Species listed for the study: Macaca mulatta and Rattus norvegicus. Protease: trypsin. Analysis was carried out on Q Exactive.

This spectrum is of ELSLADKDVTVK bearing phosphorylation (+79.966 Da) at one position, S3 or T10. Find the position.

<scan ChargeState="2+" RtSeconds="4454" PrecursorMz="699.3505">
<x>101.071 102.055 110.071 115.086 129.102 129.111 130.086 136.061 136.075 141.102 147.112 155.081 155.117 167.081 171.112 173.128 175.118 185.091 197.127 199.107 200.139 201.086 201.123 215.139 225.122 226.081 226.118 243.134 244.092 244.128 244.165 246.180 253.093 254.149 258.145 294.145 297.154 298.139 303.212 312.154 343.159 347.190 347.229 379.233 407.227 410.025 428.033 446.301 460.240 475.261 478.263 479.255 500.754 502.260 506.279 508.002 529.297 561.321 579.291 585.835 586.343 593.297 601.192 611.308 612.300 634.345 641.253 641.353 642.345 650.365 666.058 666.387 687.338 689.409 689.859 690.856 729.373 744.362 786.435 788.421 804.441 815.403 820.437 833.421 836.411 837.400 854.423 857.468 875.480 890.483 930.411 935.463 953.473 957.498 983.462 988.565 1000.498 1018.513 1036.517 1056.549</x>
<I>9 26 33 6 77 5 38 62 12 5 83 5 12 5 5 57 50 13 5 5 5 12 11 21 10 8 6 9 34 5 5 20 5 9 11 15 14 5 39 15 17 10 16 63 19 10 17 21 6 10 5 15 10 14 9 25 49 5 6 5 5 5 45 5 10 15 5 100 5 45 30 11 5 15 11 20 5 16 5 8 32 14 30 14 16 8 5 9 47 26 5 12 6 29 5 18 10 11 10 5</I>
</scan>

Placement on S3 fits y4 at 446.301, y7 at 804.441 and y8 at 875.480; placement on T10 does not. The modification resides on S3; written in full, ELS[+79.9663]LADKDVTVK.

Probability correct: 99%
Explained peaks:
147.11: y1
129.10: y1-18
529.30: y10-98^2+
875.48: y8
650.37: p-98^2+
130.09: y1-17
804.44: y7
102.06: a1
446.30: y4
215.14: a2
246.18: y2
988.57: y9
347.23: y3
312.15: b3-98
689.41: y6
225.12: b2-18
243.13: b2
857.47: y8-18
561.32: y5
854.42: b8-98
786.44: y7-18
585.84: y11-98^2+
611.31: b6-98